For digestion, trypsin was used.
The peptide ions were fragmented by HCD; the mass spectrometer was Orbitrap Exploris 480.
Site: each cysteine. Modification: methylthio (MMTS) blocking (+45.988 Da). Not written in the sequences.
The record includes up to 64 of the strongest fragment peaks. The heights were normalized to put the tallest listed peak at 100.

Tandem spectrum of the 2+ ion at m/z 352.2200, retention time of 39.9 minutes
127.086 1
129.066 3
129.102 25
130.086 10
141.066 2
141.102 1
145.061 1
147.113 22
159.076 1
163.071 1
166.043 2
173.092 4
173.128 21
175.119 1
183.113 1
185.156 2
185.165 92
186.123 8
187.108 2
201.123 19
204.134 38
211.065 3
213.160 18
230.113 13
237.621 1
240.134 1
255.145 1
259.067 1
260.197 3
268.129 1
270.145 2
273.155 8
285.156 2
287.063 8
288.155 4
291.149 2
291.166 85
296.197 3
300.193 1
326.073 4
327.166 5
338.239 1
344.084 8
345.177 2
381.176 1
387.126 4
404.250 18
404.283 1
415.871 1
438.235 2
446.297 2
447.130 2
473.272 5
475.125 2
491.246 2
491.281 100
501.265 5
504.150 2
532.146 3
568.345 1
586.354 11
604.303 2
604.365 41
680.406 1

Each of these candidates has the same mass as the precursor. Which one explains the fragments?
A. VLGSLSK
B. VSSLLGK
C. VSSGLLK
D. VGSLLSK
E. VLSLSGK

The peptide is VLSLSGK (E). Matched ions (b and y): 4 for A, 4 for B, 4 for C, 2 for D and 8 for E.

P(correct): 99%
Peak identities:
m/z 129.102: y(1)-H2O+
m/z 130.086: y(1)-NH3+
m/z 145.061: int. SG
m/z 147.113: y(1)+
m/z 173.128: int. LS-CO
m/z 183.113: int. LS-H2O
m/z 185.165: a(2)+
m/z 186.123: y(2)-H2O+
m/z 187.108: y(2)-NH3+
m/z 201.123: int. LS
m/z 204.134: y(2)+
m/z 213.160: b(2)+
m/z 270.145: int. SLS-H2O
m/z 273.155: y(3)-H2O+
m/z 288.155: int. SLS
m/z 291.166: y(3)+
m/z 300.193: b(3)+
m/z 345.177: int. SLSG
m/z 404.250: y(4)+
m/z 473.272: y(5)-H2O+
m/z 491.281: y(5)+
m/z 586.354: y(6)-H2O+
m/z 604.365: y(6)+